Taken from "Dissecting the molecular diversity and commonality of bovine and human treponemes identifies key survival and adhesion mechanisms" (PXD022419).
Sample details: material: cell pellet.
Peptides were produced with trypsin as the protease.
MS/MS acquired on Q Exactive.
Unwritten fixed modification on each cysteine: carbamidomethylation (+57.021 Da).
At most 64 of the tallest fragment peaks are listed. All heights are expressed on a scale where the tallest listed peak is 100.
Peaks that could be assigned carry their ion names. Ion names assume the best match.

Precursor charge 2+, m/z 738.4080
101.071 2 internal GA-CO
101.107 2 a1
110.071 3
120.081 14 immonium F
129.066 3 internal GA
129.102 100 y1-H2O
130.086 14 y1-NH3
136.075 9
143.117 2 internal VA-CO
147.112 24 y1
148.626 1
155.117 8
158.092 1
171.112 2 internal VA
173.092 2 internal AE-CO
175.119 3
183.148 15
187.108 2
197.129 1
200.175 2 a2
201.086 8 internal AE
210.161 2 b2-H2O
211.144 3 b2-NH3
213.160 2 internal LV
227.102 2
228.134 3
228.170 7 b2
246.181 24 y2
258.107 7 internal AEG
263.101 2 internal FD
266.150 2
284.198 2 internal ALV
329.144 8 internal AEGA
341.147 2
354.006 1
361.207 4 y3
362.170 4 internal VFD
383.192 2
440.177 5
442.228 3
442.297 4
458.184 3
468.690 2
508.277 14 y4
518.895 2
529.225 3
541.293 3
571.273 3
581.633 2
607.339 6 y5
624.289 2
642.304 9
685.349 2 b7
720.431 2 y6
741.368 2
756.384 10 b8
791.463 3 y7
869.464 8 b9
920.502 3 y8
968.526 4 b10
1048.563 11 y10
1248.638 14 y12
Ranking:
1) KVAEGAEALVFDVK (confidence 99%)
Elemental formula: C67H110N16O21; Calculated monoisotopic mass: 1474.8031 Da; Mass error: -1.1 ppm; Share of listed intensity explained: 77%; Bonds covered: 10 of 13; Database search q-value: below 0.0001; From protein: thymidine phosphorylase (HMPREF9195_00542, A0AA87TFQ6); Residues: 193-206; Order not shown by the fragments: K1-V2, A3-E4, G5-A6